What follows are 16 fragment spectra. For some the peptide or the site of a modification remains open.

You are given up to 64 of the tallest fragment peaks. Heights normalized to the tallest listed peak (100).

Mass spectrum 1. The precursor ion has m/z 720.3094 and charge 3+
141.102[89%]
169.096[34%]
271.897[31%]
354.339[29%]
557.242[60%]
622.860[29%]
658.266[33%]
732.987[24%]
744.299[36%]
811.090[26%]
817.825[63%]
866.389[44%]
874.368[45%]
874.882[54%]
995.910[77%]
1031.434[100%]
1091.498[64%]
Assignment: PANELFGDSDPEGDEIFER with a sodium ion in place of a proton (+21.982 Da); the site is not settled
Estimated probability: 40%
Competing matches: anything else (prob. 60%)
Annotation: 141.102 is a2; 169.096 is b2; 658.266 is y11 2+; 744.299 is y13 2+; 817.825 is y14 2+; 874.368 is y15 2+; 995.910 is y17 2+; 1031.434 is y18 2+; 1091.498 is y9

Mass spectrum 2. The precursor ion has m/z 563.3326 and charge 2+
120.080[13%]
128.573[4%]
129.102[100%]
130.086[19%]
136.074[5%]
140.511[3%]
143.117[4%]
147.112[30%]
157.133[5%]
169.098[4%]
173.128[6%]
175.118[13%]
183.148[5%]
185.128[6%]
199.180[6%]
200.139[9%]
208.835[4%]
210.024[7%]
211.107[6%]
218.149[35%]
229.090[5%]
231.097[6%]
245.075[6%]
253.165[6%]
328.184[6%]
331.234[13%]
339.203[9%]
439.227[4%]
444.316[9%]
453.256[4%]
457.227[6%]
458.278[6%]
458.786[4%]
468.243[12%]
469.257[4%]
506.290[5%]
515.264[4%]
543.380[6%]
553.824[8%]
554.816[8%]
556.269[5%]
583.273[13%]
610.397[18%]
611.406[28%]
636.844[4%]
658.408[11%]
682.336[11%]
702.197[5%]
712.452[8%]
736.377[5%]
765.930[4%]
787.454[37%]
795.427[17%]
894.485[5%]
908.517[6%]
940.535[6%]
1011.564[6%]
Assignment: LN[-17.0265]KEDVIIAK
Estimated probability: 40%
Competing matches: anything else (prob. 60%)
Annotation: 129.102 is y1-H2O; 130.086 is y1-NH3; 147.112 is y1; 157.133 is internal-IA-CO; 185.128 is internal-IA; 200.139 is y2-H2O; 211.107 is b2; 218.149 is y2; 245.075 is internal-ED; 328.184 is internal-DVI; 331.234 is y3; 339.203 is b3; 444.316 is y4; 457.227 is internal-EDVI; 458.278 is y8 2+; 468.243 is b4; 543.380 is y5; 554.816 is p-NH3 2+; 583.273 is b5; 658.408 is y6; 682.336 is b6; 787.454 is y7; 795.427 is b7; 908.517 is b8

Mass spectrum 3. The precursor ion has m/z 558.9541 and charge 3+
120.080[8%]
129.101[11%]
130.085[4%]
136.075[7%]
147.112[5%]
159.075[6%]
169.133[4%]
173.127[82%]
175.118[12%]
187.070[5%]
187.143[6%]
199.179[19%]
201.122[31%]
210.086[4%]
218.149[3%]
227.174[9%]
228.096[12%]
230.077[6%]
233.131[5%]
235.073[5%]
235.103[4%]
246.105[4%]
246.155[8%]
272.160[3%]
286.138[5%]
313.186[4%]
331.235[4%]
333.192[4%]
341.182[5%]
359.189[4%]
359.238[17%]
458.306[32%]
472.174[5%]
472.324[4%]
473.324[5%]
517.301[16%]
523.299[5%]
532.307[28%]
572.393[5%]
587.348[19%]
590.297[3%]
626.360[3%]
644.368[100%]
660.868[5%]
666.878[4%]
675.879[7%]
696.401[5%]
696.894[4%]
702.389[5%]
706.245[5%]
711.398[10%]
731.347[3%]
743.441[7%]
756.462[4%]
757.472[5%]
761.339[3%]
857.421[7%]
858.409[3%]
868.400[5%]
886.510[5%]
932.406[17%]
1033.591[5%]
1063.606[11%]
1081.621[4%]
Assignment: IISM[+15.9949]QN[+0.9840]GGNVGEVLAR
Estimated probability: 90%
PTMs: oxidation on M4 and deamidation on N6
Calculated mass: 1673.8407 Da
Precursor mass error: -0.1 ppm
Explained intensity: 39%
Bond coverage: 9 of 15
Protein match: Probable arginine kinase ZC434.8 (ZC434.8, Q27535)
Protein positions: 234-249
Annotation: 175.118 is y1; 199.179 is a2; 227.174 is b2; 230.077 is internal-N[+0.9840]GG; 246.155 is y2; 286.138 is internal-VGE; 359.238 is y3; 458.306 is y4; 587.348 is y5; 626.360 is y6-H2O; 644.368 is y6; 743.441 is y7; 761.339 is b7; 932.406 is b9

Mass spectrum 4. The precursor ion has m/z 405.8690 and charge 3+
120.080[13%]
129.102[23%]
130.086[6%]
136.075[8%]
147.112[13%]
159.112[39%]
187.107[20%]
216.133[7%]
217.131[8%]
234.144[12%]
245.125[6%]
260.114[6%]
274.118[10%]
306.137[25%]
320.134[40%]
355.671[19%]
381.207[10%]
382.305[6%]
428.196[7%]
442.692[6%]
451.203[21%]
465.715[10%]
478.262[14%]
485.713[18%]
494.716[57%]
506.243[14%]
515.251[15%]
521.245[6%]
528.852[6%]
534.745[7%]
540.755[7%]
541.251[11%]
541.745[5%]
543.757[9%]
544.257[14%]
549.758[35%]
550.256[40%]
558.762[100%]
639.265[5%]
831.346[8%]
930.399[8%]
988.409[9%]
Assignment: VSVVSEVPFSK with a calcium ion in place of two protons (+37.947 Da); the site is not settled
Estimated probability: 90%
Protein match: Large ribosomal subunit protein eL22 (rpl-22, P52819)
Protein positions: 72-82
Annotation: 120.080 is imm F; 129.102 is y1-H2O; 130.086 is y1-NH3; 147.112 is y1; 159.112 is a2; 187.107 is b2; 216.133 is y2-H2O; 217.131 is internal-PF-CO; 234.144 is y2; 245.125 is internal-PF; 381.207 is y3; 465.715 is y8 2+; 478.262 is y4; 506.243 is y9-H2O 2+; 515.251 is y9 2+; 549.758 is y10-H2O 2+; 550.256 is y10-NH3 2+; 558.762 is y10 2+; 639.265 is b6; 831.346 is y7

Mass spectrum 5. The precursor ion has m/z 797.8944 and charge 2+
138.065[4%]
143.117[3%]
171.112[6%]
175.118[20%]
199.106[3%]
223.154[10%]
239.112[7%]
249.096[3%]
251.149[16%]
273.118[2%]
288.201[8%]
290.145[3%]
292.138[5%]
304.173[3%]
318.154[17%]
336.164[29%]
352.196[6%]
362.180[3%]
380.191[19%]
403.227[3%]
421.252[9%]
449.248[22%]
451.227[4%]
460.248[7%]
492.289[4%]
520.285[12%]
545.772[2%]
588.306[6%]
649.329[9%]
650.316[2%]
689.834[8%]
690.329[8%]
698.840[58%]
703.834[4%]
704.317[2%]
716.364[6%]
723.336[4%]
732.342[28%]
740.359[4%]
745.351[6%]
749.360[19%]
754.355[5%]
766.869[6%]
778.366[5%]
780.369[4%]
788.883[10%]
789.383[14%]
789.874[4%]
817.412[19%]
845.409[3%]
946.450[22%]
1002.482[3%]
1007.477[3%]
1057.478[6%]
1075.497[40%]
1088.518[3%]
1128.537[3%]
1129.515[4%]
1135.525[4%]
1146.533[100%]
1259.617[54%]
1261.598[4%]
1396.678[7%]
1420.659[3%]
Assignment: PTHLAEETQQGLDR
Estimated probability: 99%
PTMs: none
Calculated mass: 1593.7747 Da
Precursor mass error: -0.3 ppm
Explained intensity: 82%
Bond coverage: 13 of 13
Protein match: Activator of Hsp90 ATPase AHSA1-like N-terminal domain-containing protein (ahsa-1, Q93168)
Protein positions: 313-326
Annotation: 171.112 is a2; 175.118 is y1; 199.106 is b2; 223.154 is internal-HL-CO; 239.112 is internal-TH; 251.149 is internal-HL; 273.118 is y2-NH3; 290.145 is y2; 318.154 is b3-H2O; 336.164 is b3; 352.196 is internal-THL; 403.227 is y3; 421.252 is a4; 449.248 is b4; 451.227 is internal-HLAE; 460.248 is y4; 492.289 is a5; 520.285 is b5; 588.306 is y5; 649.329 is b6; 689.834 is y12-H2O 2+; 690.329 is y12-NH3 2+; 698.840 is y12 2+; 716.364 is y6; 740.359 is y13-H2O 2+; 749.360 is y13 2+; 778.366 is b7; 788.883 is p-H2O 2+; 789.383 is p-NH3 2+; 817.412 is y7; 946.450 is y8; 1007.477 is b9; 1057.478 is y9-H2O; 1075.497 is y9; 1129.515 is y10-NH3; 1135.525 is b10; 1146.533 is y10; 1259.617 is y11; 1396.678 is y12; 1420.659 is b13

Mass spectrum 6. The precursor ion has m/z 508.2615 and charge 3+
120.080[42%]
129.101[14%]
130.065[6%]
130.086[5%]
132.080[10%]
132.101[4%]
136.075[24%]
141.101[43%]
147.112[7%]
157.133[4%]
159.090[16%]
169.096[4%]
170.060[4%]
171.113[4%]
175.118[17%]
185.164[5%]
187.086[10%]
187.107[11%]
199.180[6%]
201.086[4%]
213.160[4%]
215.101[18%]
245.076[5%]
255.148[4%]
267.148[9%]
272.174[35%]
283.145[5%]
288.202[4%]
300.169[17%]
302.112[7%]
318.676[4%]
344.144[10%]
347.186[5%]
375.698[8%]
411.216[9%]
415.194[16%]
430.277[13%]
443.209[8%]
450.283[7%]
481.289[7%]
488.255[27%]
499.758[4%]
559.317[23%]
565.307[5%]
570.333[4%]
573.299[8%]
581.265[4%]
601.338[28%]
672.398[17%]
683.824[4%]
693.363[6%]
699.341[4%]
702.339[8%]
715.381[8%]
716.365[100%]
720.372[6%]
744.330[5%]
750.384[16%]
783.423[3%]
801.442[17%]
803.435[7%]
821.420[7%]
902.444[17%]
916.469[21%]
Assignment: ALT[-18.0106]SAFEAGGADFKR
Estimated probability: 45%
Competing matches: ALTS[-18.0106]AFEAGGADFKR (prob. 25%); ALTSAFE[-18.0106]AGGADFKR (prob. 15%); anything else (prob. 15%)
Annotation, taking the likeliest candidate: 120.080 is imm F; 157.133 is a2; 175.118 is y1; 318.676 is y5 2+; 347.186 is y6 2+; 375.698 is y7 2+; 411.216 is y8 2+; 450.283 is y3; 565.307 is y4; 573.299 is b6; 693.363 is y6; 702.339 is b7; 750.384 is y7; 821.420 is y8

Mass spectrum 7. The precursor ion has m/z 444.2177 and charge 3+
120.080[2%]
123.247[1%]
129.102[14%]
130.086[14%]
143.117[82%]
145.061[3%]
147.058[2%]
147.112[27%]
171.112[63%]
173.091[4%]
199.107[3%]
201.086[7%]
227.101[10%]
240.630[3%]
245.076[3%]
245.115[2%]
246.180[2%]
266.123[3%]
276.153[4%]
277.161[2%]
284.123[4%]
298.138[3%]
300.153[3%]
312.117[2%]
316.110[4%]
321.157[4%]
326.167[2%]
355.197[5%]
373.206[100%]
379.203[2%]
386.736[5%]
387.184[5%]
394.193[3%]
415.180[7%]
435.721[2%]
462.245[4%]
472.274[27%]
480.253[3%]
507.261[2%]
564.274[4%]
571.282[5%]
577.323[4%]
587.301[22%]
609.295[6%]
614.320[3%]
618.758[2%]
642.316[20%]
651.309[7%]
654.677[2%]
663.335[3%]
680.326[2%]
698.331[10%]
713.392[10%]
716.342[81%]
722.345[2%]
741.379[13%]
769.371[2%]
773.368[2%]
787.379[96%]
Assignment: HQLTEASGSVC[+71.0371]K
Estimated probability: 40%
Competing matches: anything else (prob. 60%)
Annotation: 129.102 is y1-H2O; 130.086 is y1-NH3; 147.112 is y1; 240.630 is b4 2+; 266.123 is b2; 321.157 is y2; 379.203 is b3; 462.245 is b4-H2O; 480.253 is b4; 507.261 is y4; 564.274 is y5; 609.295 is b5; 651.309 is y6; 680.326 is b6; 722.345 is y7

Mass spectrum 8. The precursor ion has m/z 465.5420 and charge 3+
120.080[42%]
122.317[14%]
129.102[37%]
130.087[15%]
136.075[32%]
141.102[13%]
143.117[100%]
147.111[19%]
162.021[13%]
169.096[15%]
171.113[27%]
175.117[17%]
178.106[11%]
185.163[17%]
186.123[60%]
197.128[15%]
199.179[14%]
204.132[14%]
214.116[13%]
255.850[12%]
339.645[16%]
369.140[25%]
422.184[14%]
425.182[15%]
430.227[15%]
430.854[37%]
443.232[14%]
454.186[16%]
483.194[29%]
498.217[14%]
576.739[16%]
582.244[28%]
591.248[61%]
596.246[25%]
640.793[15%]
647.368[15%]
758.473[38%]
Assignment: NVGELADLDPEGK + a calcium ion in place of two protons (+37.947 Da) (site open)
Estimated probability: 90%
Protein match: Probable arginine kinase ZC434.8 (ZC434.8, Q27535)
Protein positions: 109-121
Annotation: 129.102 is y1-H2O; 130.087 is y1-NH3; 147.111 is y1; 186.123 is a2; 204.132 is y2; 214.116 is b2; 430.227 is y4; 498.217 is y9 2+; 582.244 is y11-H2O 2+; 591.248 is y11 2+; 640.793 is y12 2+

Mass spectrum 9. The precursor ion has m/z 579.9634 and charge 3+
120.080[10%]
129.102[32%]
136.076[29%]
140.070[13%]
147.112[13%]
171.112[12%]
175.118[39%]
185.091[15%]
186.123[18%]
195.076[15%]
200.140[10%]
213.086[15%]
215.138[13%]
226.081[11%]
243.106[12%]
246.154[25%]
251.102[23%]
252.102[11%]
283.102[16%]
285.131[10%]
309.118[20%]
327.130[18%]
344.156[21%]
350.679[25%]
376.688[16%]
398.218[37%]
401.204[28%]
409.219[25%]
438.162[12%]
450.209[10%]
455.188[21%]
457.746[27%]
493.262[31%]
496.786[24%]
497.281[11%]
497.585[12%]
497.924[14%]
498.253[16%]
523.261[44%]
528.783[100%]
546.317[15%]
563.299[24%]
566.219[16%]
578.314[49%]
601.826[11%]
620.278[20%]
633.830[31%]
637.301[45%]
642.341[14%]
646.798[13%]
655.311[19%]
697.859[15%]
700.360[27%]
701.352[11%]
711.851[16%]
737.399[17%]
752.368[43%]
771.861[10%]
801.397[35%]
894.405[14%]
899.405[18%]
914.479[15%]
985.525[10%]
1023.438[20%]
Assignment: [-18.0106]-ETNQQVAALTHQM[+15.9949]IR
Estimated probability: 75%
Competing matches: anything else (prob. 25%)
Annotation: 171.112 is internal-VA; 175.118 is y1; 185.091 is a2; 195.076 is b2-H2O; 213.086 is b2; 215.138 is internal-LT; 243.106 is internal-NQ; 309.118 is b3-H2O; 327.130 is b3; 344.156 is internal-TNQ; 350.679 is y5 2+; 401.204 is y6 2+; 438.162 is b4-NH3; 455.188 is b4; 457.746 is y7 2+; 493.262 is y8 2+; 496.786 is y9-CH4SO 2+; 528.783 is y9 2+; 546.317 is y10-CH4SO 2+; 563.299 is y4; 566.219 is b5-NH3; 578.314 is y10 2+; 633.830 is y11-NH3 2+; 642.341 is y11 2+; 697.859 is y12-NH3 2+; 700.360 is y5; 737.399 is y6-CH4SO; 801.397 is y6; 914.479 is y7; 985.525 is y8

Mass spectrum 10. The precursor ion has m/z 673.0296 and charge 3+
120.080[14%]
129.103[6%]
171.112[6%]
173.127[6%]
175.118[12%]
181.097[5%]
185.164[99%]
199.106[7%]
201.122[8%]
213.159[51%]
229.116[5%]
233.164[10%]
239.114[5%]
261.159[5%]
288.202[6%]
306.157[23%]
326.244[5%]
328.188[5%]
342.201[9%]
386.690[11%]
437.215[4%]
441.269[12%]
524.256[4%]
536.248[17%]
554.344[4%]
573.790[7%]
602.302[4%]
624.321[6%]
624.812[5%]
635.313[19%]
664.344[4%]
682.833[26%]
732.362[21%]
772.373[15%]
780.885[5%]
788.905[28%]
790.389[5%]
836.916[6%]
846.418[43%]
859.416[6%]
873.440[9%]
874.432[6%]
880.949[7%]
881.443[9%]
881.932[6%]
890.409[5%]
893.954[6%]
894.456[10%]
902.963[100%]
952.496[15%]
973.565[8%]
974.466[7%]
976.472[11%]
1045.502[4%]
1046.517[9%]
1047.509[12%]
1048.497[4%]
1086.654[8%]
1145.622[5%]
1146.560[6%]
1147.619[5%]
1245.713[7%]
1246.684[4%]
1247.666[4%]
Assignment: no peptide assigned

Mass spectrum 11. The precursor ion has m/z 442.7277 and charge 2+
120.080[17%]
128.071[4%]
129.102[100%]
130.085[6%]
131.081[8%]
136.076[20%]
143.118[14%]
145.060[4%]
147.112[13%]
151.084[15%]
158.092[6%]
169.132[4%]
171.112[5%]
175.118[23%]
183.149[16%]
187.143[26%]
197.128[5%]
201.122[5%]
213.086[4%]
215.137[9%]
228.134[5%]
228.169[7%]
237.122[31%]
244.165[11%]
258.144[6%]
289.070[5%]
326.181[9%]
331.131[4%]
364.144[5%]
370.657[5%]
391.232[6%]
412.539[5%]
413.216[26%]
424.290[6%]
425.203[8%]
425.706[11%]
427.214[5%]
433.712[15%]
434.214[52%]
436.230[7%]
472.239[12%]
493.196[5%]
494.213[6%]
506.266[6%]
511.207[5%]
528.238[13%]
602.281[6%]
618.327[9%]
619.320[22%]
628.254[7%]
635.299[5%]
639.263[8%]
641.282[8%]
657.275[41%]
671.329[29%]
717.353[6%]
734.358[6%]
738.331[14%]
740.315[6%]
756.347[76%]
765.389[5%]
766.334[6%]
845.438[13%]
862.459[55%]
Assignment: KVEDFPK and a sodium ion in place of a proton (+21.982 Da), position not fixed by the fragments
Estimated probability: 90%
Annotation: 120.080 is imm F; 129.102 is y1-H2O; 130.085 is y1-NH3; 147.112 is y1; 228.169 is b2; 244.165 is y2; 391.232 is y3; 433.712 is p-H2O 2+; 434.214 is p-NH3 2+; 494.213 is b4; 511.207 is y4-NH3; 528.238 is y4; 639.263 is y5-H2O; 641.282 is b5; 657.275 is y5; 738.331 is b6; 756.347 is y6

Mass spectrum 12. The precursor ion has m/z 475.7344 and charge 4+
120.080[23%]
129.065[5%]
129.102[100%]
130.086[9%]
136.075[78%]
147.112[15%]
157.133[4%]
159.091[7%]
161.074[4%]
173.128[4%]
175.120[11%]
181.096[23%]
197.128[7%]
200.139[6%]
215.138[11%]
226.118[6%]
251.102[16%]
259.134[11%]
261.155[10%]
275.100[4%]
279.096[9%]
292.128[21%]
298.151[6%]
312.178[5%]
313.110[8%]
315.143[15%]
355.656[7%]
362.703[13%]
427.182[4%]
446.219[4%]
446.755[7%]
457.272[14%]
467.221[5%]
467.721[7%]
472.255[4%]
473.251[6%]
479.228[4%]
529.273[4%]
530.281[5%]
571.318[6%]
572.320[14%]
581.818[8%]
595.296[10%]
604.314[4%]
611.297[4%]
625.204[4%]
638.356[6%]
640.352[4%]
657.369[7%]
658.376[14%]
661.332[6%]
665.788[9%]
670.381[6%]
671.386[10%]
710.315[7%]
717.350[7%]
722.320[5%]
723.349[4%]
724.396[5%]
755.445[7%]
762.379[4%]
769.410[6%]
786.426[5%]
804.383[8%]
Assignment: AGAHHC[+47.9847]LGNVHANLPVNK
Estimated probability: 85%
Competing matches: anything else (prob. 15%)
PTMs: trioxidation on C6
Calculated mass: 1898.9170 Da
Precursor mass error: -4.5 ppm
Explained intensity: 30%
Bond coverage: 9 of 17
Protein match: 26S proteasome non-ATPase regulatory subunit 7 (rpn-8, O61792)
Protein positions: 23-40
Annotation: 129.065 is b2; 129.102 is y1-H2O; 130.086 is y1-NH3; 147.112 is y1; 261.155 is y2; 313.110 is b6 2+; 446.755 is y8 2+; 457.272 is y4; 581.818 is y11 2+; 625.204 is b6; 638.356 is y12 2+; 665.788 is b13 2+; 722.320 is b14 2+; 755.445 is y7

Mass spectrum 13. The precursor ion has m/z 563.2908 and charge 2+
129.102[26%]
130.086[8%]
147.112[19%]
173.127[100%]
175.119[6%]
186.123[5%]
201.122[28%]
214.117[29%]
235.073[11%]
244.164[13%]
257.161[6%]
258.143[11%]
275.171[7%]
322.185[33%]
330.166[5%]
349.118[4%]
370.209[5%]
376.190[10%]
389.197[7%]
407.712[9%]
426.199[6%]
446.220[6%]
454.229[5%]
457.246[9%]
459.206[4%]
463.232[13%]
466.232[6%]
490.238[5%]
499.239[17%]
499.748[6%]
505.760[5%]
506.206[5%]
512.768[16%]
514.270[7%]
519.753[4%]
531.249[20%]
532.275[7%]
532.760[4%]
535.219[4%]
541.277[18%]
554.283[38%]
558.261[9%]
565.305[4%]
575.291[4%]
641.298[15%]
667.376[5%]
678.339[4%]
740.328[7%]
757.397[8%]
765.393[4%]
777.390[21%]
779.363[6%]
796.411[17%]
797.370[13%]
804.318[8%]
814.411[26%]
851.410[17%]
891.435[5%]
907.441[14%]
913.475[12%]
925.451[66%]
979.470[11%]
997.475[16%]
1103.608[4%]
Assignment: TVEELKEQK, carrying a sodium ion in place of a proton (+21.982 Da) at an undetermined site
Estimated probability: 90%
Protein match: Vitellogenin-6 (vit-6, P18948)
Protein positions: 1162-1170
Annotation: 129.102 is y1-H2O; 130.086 is y1-NH3; 147.112 is y1; 173.127 is a2; 201.122 is b2; 257.161 is y2-H2O; 258.143 is y2-NH3; 275.171 is y2; 330.166 is b3; 426.199 is y3; 454.229 is y7-H2O 2+; 459.206 is b4; 463.232 is y7 2+; 490.238 is b8 2+; 512.768 is y8 2+; 554.283 is y4; 667.376 is y5; 796.411 is y6; 851.410 is b7; 907.441 is y7-H2O; 925.451 is y7; 979.470 is b8

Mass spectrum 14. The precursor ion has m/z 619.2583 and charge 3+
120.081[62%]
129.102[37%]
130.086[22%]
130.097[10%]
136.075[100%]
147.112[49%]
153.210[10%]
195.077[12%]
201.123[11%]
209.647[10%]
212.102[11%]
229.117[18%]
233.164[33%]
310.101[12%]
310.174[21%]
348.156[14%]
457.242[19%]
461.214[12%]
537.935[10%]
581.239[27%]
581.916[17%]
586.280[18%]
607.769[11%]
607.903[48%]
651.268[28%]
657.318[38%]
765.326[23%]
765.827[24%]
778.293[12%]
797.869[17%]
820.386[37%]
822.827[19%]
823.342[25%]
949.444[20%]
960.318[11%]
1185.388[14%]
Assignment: NPDDISNEEYAEFYK with a sodium ion in place of a proton (+21.982 Da); the site is not settled
Estimated probability: 90%
Protein match: Heat shock protein 90 (hsp-90, Q18688)
Protein positions: 271-285
Annotation: 120.081 is imm F; 129.102 is y1-H2O; 130.086 is y1-NH3; 136.075 is imm Y; 147.112 is y1; 195.077 is b2-NH3; 201.123 is internal-IS; 212.102 is b2; 229.117 is internal-DI; 310.101 is b3-NH3; 310.174 is y2; 348.156 is internal-AEF; 457.242 is y3; 581.239 is y14 3+; 586.280 is y4; 651.268 is y10 2+; 657.318 is y5; 765.326 is y12 2+; 765.827 is y12 2+ iso1; 820.386 is y6; 822.827 is y13 2+; 949.444 is y7

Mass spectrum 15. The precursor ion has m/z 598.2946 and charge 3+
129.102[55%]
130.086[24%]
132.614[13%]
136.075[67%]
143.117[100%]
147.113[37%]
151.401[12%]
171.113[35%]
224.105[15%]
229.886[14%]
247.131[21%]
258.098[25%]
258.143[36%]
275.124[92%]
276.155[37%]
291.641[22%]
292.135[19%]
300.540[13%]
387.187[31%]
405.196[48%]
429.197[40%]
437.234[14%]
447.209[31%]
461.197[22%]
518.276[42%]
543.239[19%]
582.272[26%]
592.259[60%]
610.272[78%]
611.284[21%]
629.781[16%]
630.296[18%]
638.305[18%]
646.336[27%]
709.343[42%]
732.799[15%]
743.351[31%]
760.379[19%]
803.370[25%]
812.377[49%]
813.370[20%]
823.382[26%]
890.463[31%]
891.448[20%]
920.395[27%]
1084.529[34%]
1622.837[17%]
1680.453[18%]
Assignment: HHATYVNN[-17.0265]LNQIEEK
Estimated probability: 65%
Competing matches: anything else (prob. 35%)
Annotation: 129.102 is y1-H2O; 130.086 is y1-NH3; 136.075 is imm Y; 147.113 is y1; 224.105 is b4 2+; 247.131 is a2; 258.143 is y2-H2O; 275.124 is b2; 276.155 is y2; 387.187 is y3-H2O; 405.196 is y3; 429.197 is b4-H2O; 437.234 is y7 2+; 447.209 is b4; 518.276 is y4; 592.259 is b5-H2O; 610.272 is b5; 629.781 is b11-NH3 2+; 638.305 is b11 2+; 646.336 is y5; 709.343 is b6; 743.351 is y6-NH3; 760.379 is y6; 823.382 is b7; 920.395 is b8; 1084.529 is y9

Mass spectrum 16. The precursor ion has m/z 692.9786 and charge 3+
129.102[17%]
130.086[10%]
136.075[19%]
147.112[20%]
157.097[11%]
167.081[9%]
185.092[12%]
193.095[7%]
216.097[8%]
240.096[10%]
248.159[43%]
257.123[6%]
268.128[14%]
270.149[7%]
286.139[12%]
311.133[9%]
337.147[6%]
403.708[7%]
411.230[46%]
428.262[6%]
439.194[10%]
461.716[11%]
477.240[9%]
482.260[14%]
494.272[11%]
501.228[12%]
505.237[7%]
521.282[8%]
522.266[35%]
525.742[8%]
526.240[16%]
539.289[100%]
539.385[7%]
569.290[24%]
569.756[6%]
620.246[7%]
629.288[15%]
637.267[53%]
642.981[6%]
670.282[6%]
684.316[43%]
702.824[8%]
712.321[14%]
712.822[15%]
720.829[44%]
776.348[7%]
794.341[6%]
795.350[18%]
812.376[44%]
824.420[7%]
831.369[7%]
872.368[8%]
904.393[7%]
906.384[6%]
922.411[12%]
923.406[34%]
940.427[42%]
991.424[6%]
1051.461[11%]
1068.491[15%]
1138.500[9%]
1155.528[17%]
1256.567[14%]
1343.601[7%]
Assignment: KS[+79.9663]NVQPSTSQQQDSAYTK
Estimated probability: 95%
PTMs: phosphorylation on S2
Calculated mass: 2075.9161 Da
Precursor mass error: -1.0 ppm
Explained intensity: 82%
Bond coverage: 12 of 17
Protein match: Guanyl-specific ribonuclease pgl-1 (pgl-1, Q9TZQ3)
Protein positions: 458-475
Annotation: 129.102 is y1-H2O; 130.086 is y1-NH3; 136.075 is imm Y; 147.112 is y1; 157.097 is internal-PS-CO; 167.081 is internal-PS-H2O; 185.092 is internal-PS; 216.097 is internal-SQ; 248.159 is y2; 257.123 is internal-QQ; 268.128 is internal-PST-H2O; 270.149 is b5-H3PO4 2+; 286.139 is internal-PST; 411.230 is b4-H3PO4; 461.716 is y8-H2O 2+; 482.260 is y4; 501.228 is internal-PSTSQ; 525.742 is y9-H2O 2+; 526.240 is y9-NH3 2+; 539.289 is b5-H3PO4; 569.290 is y5; 569.756 is y10-NH3 2+; 620.246 is b5-NH3; 629.288 is internal-PSTSQQ; 637.267 is b5; 684.316 is y6; 712.321 is y13-NH3 2+; 712.822 is y13-NH3 2+ iso1; 720.829 is y13 2+; 776.348 is y14-NH3 2+; 795.350 is y7-NH3; 812.376 is y7; 824.420 is b8-H3PO4; 904.393 is b8-H2O; 906.384 is b16-H2O 2+; 923.406 is y8-NH3; 940.427 is y8; 991.424 is b9-H2O; 1051.461 is y9-NH3; 1068.491 is y9; 1138.500 is y10-NH3; 1155.528 is y10; 1256.567 is y11; 1343.601 is y12

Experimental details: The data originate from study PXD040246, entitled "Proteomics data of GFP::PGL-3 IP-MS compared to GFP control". Sample origin: Caenorhabditis elegans. Sample conditions: material: embryos; treatment: heat stress (26 °C); extract: GFP-Trap immunoprecipitation. Digestion: trypsin. Run on Orbitrap Exploris 480, fragmented with HCD.